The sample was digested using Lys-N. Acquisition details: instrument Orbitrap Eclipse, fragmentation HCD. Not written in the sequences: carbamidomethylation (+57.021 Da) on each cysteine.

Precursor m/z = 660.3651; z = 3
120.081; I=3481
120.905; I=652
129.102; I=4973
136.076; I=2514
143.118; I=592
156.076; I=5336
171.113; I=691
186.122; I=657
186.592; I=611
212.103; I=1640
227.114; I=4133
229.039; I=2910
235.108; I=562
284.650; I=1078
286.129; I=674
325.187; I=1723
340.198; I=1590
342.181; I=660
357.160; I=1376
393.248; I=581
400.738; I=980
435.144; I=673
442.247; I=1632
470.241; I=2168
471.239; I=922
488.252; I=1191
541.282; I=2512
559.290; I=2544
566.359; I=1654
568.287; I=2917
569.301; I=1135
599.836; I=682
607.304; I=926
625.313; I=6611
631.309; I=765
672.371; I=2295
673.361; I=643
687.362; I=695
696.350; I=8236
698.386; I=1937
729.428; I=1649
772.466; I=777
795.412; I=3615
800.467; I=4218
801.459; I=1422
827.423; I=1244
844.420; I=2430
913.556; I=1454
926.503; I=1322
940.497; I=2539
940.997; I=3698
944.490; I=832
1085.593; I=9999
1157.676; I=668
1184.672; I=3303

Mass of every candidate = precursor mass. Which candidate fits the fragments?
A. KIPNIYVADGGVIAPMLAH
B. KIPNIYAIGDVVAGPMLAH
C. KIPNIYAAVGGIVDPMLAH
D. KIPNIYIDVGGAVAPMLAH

Answer: B
Matched b and y ions: 8 for A, 16 for B, 10 for C and 8 for D.

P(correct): 0.99
Fragment matches:
1085.593: b10
696.350: y7
625.313: y6
156.076: y1
800.467: b7
227.114: y2
795.412: y8
1184.672: b11
568.287: y5
559.290: internal PNIYA
136.076: imm(Y)
672.371: internal PNIYAI
325.187: internal IPN
566.359: b5
729.428: b6
212.103: internal PN
340.198: y3
913.556: b8
357.160: internal AGPM
488.252: internal PNIY
284.650: y5^2+
400.738: b7^2+
471.239: y4
171.113: internal IG
143.118: internal IG-CO
235.108: internal YA